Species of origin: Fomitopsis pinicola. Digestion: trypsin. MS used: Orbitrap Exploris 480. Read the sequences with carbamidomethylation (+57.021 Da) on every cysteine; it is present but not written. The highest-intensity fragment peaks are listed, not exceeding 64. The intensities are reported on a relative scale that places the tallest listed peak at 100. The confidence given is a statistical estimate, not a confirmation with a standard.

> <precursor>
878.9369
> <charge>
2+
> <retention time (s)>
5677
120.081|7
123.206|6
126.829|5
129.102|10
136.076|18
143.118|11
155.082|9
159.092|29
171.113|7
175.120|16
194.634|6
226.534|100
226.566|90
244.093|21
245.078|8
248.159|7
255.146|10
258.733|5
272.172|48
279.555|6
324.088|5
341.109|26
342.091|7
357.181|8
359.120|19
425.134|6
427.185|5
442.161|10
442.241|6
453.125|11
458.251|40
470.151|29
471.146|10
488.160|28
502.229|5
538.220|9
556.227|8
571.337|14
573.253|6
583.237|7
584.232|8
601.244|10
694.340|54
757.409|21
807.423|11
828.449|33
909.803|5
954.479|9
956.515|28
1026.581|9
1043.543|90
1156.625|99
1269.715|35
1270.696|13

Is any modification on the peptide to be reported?
No, there is none to report.

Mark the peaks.
175.120 (y1) | 272.172 (y2) | 458.251 (y3) | 571.337 (y4) | 757.409 (y5) | 828.449 (y6) | 956.515 (y7) | 1043.543 (y8) | 1156.625 (y9) | 1269.715 (y10) | 245.078 (b2) | 359.120 (b3) | 488.160 (b4) | 601.244 (b5) | 255.146 (y2-NH3) | 341.109 (b3-H2O) | 342.091 (b3-NH3) | 470.151 (b4-H2O) | 583.237 (b5-H2O) | 573.253 (a5) | 244.093 (int NE) | 159.092 (imm(W))

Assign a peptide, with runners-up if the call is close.
EDNEIISQAWLWPR
ID confidence: 0.99

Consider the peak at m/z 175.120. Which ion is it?
At m/z 175.120: y1, corresponding to the last residue (R), charge 1+.

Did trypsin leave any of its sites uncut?
Zero.